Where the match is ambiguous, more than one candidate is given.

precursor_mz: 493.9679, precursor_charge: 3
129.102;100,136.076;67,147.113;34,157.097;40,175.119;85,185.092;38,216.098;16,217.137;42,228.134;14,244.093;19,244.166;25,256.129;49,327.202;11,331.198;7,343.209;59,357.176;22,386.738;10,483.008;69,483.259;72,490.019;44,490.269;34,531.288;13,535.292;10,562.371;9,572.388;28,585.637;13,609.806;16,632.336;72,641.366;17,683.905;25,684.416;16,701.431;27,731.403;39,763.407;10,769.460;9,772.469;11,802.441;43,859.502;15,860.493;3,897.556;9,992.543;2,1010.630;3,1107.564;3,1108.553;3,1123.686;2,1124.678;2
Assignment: INELIKKPNVSPK, probability 99%
Formula: C67H118N18O19 | Cleavages seen: 10 of 12 | Protein match: Cell growth-regulating nucleolar protein (Lyar, Q08288) | Observed mass: 1478.882 Da
Annotation:
129.102 y1-H2O+
147.113 y1+
157.097 y3-H2O++
228.134 b2+
244.166 y2+
331.198 y3+
357.176 b3+
562.371 y10++
641.366 y6+
683.905 y12++
769.460 y7+
897.556 y8+
1010.630 y9+

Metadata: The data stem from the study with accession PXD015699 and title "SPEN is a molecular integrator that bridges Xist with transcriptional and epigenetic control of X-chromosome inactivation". The sample originates from Mus musculus. Conditions of this sample: material: nuclear extract; extract: GFP-trap immunoprecipitate. For digestion, trypsin was used. Precursors were fragmented using HCD; instrument: Q Exactive HF-X.